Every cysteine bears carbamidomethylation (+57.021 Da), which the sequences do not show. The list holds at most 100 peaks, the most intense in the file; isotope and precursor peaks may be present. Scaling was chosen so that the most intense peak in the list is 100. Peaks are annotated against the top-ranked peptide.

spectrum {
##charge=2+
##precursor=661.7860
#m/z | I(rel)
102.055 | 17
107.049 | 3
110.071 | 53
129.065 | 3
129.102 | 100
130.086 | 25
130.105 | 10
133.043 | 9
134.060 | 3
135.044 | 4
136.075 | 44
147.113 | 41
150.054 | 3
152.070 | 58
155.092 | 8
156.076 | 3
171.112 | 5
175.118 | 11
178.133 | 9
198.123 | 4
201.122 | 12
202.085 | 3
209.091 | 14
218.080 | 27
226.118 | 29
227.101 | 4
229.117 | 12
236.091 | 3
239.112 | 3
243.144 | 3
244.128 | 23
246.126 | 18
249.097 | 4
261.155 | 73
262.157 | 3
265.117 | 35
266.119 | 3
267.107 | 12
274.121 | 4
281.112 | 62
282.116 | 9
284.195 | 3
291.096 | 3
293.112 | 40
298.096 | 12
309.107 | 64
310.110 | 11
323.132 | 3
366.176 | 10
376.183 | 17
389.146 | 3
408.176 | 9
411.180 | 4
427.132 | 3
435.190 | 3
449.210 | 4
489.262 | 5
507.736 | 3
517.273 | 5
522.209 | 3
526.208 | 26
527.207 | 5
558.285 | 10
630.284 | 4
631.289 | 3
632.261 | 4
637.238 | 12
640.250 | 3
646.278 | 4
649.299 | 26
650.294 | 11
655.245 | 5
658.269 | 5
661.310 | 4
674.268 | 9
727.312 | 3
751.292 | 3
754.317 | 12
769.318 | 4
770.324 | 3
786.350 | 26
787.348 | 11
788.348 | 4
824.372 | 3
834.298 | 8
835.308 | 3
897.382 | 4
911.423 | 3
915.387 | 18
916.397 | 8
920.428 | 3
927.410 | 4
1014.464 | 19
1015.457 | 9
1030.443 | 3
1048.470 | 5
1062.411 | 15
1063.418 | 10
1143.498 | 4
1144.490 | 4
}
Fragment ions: none
Likeliest peptide: no confident match

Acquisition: The protein sample was treated with trypsin for digestion.